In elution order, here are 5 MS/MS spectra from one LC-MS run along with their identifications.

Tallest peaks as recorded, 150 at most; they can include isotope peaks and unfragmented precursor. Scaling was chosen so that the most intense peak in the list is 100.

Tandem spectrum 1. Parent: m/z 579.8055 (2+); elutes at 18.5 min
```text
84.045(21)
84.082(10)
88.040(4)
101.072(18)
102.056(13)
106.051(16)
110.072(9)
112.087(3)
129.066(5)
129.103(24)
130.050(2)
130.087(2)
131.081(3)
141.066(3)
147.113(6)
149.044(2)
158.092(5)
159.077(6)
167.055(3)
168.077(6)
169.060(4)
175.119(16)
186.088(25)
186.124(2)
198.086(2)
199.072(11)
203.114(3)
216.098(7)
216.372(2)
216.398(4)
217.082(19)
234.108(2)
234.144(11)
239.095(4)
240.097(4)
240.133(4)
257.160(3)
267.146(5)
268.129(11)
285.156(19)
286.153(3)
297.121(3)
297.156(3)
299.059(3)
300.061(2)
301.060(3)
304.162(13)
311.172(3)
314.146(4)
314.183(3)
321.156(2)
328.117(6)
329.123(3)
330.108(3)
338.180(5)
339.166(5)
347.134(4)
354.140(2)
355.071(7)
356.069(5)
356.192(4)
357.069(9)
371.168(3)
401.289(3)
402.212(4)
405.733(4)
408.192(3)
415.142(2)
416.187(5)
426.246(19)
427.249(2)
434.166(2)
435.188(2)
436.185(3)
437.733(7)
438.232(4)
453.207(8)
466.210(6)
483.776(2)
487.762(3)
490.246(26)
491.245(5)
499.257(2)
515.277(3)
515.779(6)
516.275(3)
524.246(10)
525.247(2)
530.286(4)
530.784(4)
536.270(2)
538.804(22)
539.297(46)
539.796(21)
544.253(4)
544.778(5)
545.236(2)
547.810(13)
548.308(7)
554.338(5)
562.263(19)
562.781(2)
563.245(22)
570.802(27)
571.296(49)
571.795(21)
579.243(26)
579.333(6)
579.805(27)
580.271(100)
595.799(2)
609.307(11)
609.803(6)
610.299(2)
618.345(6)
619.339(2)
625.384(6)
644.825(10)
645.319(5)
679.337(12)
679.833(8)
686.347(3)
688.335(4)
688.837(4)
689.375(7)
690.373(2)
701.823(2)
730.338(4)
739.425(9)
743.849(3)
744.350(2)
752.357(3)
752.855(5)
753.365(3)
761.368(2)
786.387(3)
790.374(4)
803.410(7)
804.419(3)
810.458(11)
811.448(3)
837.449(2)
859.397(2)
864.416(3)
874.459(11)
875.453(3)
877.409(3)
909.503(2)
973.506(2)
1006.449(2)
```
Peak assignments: 84.045: immonium Q-NH3, 84.082: immonium K-NH3, 101.072: a_1, 112.087: immonium R-NH3, 158.092: a_2, 168.077: b_2-H2O, 169.060: b_2-NH3, 175.119: y_1, 186.088: b_2, 257.160: a_3, 267.146: b_3-H2O, 268.129: b_3-NH3, 285.156: b_3, 314.183: int. NAK, 338.180: b_4-H2O, 339.166: b_4-NH3, 356.192: b_4, 402.212: y_7 2+, 405.733: y_8-CH4SO 2+, 426.246: y_4-CH4SO, 427.249: y_4-CH4SO isotope, 437.733: y_8 2+, 438.232: y_8 2+ isotope, 453.207: b_5-NH3, 483.776: y_10-CH4SO 2+, 490.246: y_4, 491.245: y_4 isotope, 515.779: y_10 2+, 524.246: b_6-NH3, 525.247: b_6-NH3 isotope, 547.810: precursor-CH4SO 2+, 548.308: precursor-CH4SO 2+ isotope, 554.338: y_5-CH4SO, 570.802: precursor-H2O 2+, 571.296: precursor-NH3 2+, 571.795: precursor-NH3 2+ isotope, 579.805: precursor 2+, 618.345: y_5, 689.375: y_6, 690.373: y_6 isotope, 739.425: y_7-CH4SO, 786.387: y_7-NH3, 803.410: y_7, 804.419: y_7 isotope, 810.458: y_8-CH4SO, 837.449: b_9, 874.459: y_8
Possible sequences: {"QGVANAKPAM[Oxidation]R": "near certain"}

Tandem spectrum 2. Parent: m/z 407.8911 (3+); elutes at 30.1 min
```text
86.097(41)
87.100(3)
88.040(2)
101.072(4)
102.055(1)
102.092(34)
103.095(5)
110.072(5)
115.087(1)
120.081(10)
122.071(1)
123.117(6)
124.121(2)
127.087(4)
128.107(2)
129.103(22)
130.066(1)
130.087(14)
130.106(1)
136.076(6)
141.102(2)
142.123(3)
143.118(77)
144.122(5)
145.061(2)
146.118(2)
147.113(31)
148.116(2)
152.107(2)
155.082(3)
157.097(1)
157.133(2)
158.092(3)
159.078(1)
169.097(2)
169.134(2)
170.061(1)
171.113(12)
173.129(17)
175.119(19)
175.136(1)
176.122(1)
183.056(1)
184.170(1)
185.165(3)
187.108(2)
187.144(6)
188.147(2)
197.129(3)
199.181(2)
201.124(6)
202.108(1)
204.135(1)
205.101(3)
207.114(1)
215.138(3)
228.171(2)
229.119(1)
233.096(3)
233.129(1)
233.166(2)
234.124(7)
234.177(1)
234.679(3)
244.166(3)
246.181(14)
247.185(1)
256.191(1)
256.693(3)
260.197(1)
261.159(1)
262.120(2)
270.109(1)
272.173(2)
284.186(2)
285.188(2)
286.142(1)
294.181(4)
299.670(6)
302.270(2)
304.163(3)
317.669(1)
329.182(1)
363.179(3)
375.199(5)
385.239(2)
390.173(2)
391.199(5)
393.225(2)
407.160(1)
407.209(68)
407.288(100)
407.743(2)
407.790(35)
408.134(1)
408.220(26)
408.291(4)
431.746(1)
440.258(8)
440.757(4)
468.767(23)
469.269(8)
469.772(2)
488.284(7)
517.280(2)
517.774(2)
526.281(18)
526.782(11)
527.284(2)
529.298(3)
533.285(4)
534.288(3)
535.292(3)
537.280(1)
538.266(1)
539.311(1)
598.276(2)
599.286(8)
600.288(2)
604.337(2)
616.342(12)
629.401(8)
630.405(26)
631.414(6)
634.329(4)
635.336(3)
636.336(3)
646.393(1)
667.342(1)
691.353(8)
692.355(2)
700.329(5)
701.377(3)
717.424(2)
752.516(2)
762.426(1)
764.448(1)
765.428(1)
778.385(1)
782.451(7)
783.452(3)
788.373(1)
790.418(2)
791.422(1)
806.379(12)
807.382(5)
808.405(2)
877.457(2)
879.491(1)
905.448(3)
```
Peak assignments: 86.097: immonium L/I, 87.100: immonium L/I isotope, 88.040: immonium D, 102.055: immonium E, 127.087: int. GP-CO, 129.103: y_1-H2O, 130.087: y_1-NH3, 130.106: y_1-H2O isotope, 143.118: a_2, 144.122: a_2 isotope, 147.113: y_1, 148.116: y_1 isotope, 155.082: int. GP, 171.113: b_2, 201.124: int. ID-CO, 228.171: y_2-H2O, 229.119: int. ID, 246.181: y_2, 247.185: y_2 isotope, 270.109: int. DGP, 286.142: b_3, 431.746: y_8-NH3 2+, 440.258: y_8 2+, 440.757: y_8 2+ isotope, 468.767: y_9 2+, 469.269: y_9 2+ isotope, 469.772: y_9 2+ 2nd isotope, 517.280: y_10-H2O 2+, 526.281: y_10 2+, 526.782: y_10 2+ isotope, 527.284: y_10 2+ 2nd isotope, 529.298: y_5, 537.280: int. PRPGE, 634.329: int. PPRPGE, 635.336: int. PPRPGE isotope, 762.426: a_8, 764.448: y_7-H2O, 765.428: y_7-NH3, 782.451: y_7, 783.452: y_7 isotope, 790.418: b_8, 791.422: b_8 isotope
Possible sequences: {"GIDGPPRPGEVK": "near certain"}

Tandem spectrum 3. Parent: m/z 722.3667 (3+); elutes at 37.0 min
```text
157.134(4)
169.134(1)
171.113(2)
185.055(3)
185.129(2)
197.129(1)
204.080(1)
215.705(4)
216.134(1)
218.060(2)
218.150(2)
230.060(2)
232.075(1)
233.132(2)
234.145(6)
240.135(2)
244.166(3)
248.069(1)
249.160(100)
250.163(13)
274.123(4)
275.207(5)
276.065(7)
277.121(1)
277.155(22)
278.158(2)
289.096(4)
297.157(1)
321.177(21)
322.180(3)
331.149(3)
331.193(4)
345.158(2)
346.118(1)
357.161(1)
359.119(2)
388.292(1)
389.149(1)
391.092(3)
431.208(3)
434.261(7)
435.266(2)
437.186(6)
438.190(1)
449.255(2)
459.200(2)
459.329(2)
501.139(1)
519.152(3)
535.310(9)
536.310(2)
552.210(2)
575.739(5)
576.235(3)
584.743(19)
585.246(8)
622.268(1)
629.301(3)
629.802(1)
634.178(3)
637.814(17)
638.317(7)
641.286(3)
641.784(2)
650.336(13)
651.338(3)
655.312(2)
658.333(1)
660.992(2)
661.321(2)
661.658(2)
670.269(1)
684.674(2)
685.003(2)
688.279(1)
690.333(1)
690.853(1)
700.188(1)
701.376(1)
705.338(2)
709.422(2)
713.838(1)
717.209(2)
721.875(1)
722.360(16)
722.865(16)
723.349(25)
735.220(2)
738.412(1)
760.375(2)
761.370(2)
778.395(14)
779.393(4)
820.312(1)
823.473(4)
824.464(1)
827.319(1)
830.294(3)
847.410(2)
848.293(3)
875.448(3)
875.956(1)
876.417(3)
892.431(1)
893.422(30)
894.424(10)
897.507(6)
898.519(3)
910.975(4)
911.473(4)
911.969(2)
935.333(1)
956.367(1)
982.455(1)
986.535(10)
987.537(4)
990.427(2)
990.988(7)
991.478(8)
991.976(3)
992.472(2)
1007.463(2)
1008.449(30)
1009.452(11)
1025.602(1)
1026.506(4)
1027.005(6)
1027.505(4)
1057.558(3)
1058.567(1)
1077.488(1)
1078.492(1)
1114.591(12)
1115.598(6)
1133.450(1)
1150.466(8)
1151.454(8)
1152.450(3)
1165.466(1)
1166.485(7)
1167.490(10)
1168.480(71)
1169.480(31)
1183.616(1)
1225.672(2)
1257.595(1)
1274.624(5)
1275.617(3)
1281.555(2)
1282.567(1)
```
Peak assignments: 157.134: a_2, 185.129: b_2, 244.166: y_2, 331.193: y_3, 345.158: b_3, 449.255: y_8 2+, 660.992: y_17 3+, 661.321: y_17 3+ isotope, 661.658: y_17 3+ 2nd isotope, 684.674: y_18 3+, 685.003: y_18 3+ isotope, 701.376: y_6, 738.412: y_13 2+, 827.319: b_7, 875.448: y_15 2+, 875.956: y_15 2+ isotope, 897.507: y_8, 910.975: y_16 2+, 911.473: y_16 2+ isotope, 911.969: y_16 2+ 2nd isotope, 982.455: y_17-NH3 2+, 990.988: y_17 2+, 1025.602: y_9, 1026.506: y_18 2+, 1027.005: y_18 2+ isotope, 1027.505: y_18 2+ 2nd isotope, 1225.672: y_11
Possible sequences: {"IAC[Carbamidomethyl]ANC[Carbamidomethyl]HLAEKPVQIESPK": "very likely"}
Likely co-fragmented peptide: GLC[Carbamidomethyl]GAYNSYAIKK, 2+, precursor 722.87. Ions: 171.113: b_2, 275.207: y_2, 388.292: y_3, 459.200: b_5, 459.329: y_4, 622.268: b_6, 709.422: y_6, 823.473: y_7, 986.535: y_8, 1114.591: y_10, 1274.624: y_11

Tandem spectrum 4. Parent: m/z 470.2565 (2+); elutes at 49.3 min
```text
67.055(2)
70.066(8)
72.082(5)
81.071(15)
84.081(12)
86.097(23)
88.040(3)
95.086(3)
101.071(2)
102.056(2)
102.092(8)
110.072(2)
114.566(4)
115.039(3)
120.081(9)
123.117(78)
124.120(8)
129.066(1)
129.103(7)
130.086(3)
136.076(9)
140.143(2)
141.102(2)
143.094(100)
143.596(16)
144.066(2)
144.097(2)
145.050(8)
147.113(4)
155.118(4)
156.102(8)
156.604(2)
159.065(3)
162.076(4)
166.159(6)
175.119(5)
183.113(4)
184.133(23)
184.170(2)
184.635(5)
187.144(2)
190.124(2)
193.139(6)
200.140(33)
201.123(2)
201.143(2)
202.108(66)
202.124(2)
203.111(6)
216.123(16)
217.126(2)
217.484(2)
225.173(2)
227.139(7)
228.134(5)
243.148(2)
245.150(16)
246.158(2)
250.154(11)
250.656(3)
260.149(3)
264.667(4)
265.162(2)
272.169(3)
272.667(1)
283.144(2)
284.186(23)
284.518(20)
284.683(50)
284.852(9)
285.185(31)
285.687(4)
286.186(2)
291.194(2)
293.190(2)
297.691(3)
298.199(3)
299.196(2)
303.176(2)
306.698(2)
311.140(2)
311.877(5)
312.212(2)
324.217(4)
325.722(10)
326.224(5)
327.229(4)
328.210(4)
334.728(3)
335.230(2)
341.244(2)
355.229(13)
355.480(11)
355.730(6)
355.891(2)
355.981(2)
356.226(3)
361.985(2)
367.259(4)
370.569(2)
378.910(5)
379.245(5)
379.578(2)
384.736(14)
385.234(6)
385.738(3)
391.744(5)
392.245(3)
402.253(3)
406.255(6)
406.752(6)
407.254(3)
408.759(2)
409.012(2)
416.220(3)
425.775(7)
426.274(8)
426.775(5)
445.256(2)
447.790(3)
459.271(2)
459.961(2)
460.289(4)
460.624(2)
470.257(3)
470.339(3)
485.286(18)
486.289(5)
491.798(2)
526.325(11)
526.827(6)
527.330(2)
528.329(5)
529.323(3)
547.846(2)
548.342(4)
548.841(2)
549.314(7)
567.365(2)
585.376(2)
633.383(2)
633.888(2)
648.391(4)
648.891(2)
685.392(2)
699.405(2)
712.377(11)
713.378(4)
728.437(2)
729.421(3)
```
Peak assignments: 72.082: immonium V, 86.097: immonium L/I, 120.081: immonium F, 136.076: immonium Y, 175.119: y_1, 200.140: a_2, 201.143: a_2 isotope, 228.134: b_2, 303.176: y_3, 470.257: precursor 2+, 549.314: y_5, 712.377: y_6, 713.378: y_6 isotope
Possible sequences: {"NIYFVAGR": "very likely"}

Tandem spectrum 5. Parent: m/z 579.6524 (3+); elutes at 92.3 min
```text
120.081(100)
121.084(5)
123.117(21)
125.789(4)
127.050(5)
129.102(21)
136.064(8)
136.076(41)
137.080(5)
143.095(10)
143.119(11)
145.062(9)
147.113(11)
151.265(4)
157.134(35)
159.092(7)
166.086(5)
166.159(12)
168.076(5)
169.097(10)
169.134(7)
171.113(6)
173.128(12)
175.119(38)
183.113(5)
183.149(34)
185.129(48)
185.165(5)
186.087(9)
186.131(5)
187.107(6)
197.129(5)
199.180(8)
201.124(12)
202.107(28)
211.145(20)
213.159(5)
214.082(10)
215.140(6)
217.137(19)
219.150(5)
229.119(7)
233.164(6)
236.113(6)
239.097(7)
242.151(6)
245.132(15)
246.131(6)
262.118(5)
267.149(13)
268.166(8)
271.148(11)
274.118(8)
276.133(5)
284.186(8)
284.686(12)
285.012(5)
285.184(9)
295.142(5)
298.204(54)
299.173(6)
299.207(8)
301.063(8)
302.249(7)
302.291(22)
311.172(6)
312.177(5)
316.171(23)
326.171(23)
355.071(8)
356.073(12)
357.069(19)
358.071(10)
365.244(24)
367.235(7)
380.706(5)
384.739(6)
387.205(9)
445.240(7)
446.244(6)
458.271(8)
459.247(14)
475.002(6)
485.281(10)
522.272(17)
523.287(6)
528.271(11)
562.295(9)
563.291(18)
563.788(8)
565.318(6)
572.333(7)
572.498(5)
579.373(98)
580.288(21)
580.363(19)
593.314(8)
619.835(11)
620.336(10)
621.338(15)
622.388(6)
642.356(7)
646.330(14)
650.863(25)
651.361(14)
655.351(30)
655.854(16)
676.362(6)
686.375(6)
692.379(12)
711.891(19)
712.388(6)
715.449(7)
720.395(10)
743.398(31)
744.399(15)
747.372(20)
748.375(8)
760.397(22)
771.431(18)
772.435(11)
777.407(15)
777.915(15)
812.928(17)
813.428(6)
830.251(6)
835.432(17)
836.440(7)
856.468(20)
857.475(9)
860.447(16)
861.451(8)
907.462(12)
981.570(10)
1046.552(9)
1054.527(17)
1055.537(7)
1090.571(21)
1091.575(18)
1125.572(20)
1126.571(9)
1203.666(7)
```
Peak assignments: 120.081: immonium F, 121.084: immonium F isotope, 175.119: y_1, 267.149: a_2, 295.142: b_2, 311.172: y_5 2+, 458.271: y_4-CH4SO, 522.272: y_4, 523.287: y_9 2+, 593.314: b_5, 621.338: y_5, 692.379: b_6, 720.395: y_6, 771.431: b_7-H2O, 772.435: b_7-H2O isotope, 835.432: y_7, 836.440: y_7 isotope, 981.570: y_9-CH4SO
Possible sequences: {"FFQGLVPLDVVM[Oxidation]VTR": "near certain"}

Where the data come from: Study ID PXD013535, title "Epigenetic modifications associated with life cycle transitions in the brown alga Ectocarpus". The biological material was derived from Ectocarpus siliculosus. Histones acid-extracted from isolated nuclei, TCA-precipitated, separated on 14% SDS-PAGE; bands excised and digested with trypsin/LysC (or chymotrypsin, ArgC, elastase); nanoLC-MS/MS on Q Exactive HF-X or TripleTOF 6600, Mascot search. Conditions of this sample: strain: Ec32; material: histones from isolated nuclei; extract: acid-extracted histones, SDS-PAGE gel band, protease digest. Enzyme: trypsin. The fragmentation method was HCD, and the measurements were made on Q Exactive HF-X.